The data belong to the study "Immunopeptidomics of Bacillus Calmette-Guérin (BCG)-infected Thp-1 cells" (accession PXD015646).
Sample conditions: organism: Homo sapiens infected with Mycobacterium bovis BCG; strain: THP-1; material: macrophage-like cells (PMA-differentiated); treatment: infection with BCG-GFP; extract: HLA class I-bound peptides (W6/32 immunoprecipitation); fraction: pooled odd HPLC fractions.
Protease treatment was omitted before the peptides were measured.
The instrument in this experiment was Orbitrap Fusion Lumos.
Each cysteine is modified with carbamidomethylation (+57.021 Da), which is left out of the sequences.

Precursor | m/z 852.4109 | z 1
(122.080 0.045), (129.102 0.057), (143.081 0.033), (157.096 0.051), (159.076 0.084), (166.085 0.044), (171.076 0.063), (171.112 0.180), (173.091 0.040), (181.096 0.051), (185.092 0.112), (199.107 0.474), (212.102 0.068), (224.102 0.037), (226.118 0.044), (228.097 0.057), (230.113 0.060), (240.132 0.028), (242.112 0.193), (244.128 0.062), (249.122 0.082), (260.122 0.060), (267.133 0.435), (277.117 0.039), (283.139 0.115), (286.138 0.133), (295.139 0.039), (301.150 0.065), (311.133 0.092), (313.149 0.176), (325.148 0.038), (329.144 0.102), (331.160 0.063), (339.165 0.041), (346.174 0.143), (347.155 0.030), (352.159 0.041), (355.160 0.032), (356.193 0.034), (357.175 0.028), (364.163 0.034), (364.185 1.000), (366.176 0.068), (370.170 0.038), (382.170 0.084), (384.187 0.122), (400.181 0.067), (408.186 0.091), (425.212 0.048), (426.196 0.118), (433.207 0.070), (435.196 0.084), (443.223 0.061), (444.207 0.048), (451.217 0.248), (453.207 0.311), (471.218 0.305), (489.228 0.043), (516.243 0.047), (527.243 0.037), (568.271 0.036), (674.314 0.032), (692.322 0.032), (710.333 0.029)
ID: AATGTSPTF (confidence 99%)
Modifications: none
Formula: C37H57N9O14
Calculated monoisotopic mass: 851.4025 Da
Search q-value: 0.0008
From protein: KH homology domain-containing protein 4 (KHDC4, Q7Z7F0)
Measured neutral mass: 851.404 Da
Peak annotations: 166.085 y1, 267.133 y2, 364.185 y3, 451.217 y4, 710.333 y7, 143.081 b2, 244.128 b3, 301.150 b4, 489.228 b6, 249.122 y2-H2O, 346.174 y3-H2O, 433.207 y4-H2O, 692.322 y7-H2O, 283.139 b4-H2O, 384.187 b5-H2O, 471.218 b6-H2O, 568.271 b7-H2O, 212.102 int(ATG-H2O), 230.113 int(ATG), 242.112 int(TGT-H2O), 260.122 int(TGT), 286.138 int(TSP), 331.160 int(ATGT), 347.155 int(TGTS)